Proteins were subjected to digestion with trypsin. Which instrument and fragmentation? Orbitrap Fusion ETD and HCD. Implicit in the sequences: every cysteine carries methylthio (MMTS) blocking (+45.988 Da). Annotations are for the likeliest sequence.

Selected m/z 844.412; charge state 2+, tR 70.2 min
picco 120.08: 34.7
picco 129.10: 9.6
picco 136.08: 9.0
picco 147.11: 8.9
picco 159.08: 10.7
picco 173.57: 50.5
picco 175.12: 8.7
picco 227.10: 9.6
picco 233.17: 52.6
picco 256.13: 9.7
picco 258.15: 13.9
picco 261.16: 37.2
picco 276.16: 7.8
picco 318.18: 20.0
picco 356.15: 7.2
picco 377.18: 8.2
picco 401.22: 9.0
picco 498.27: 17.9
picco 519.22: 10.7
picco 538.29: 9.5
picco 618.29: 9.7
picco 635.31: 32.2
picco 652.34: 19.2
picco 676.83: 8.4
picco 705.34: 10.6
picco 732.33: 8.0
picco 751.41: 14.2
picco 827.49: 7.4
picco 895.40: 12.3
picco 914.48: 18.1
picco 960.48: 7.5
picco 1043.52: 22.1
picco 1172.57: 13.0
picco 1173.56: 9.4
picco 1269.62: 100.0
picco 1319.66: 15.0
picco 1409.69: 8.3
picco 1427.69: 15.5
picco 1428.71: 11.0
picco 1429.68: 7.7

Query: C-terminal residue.
Lysine, written K.

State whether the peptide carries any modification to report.
No reportable modification.

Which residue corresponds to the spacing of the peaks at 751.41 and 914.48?
That is a gap of 163.07, so it matches tyrosine (Y) (residue mass 163.06).

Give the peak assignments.
147.11 [y1], 276.16 [y2], 538.29 [y4], 652.34 [y5], 751.41 [y6], 914.48 [y7], 1043.52 [y8], 1172.57 [y9], 1269.62 [y10], 635.31 [y10^2], 1427.69 [y12], 261.16 [b2], 318.18 [b3], 129.10 [y1-H2O], 258.15 [y2-H2O], 676.83 [y11-H2O^2], 1409.69 [y12-H2O], 705.34 [y12-H2O^2], 401.22 [b4-H2O], 498.27 [b5-H2O], 233.17 [a2], 159.08 [internal GT], 227.10 [internal PE], 256.13 [internal GTP], 356.15 [internal PEE], 377.18 [internal YVN], 519.22 [internal PEEY], 618.29 [internal PEEYV], 732.33 [internal PEEYVN], 120.08 [immonium F], 136.08 [immonium Y]

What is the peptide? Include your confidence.
1) LFGTPEEYVNYVEK (prob. 99%)

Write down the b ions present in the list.
b2 and b3.

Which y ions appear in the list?
y1, y2, y4, y5, y6, y7, y8, y9, y10 and y12.

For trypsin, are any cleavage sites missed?
No missed sites.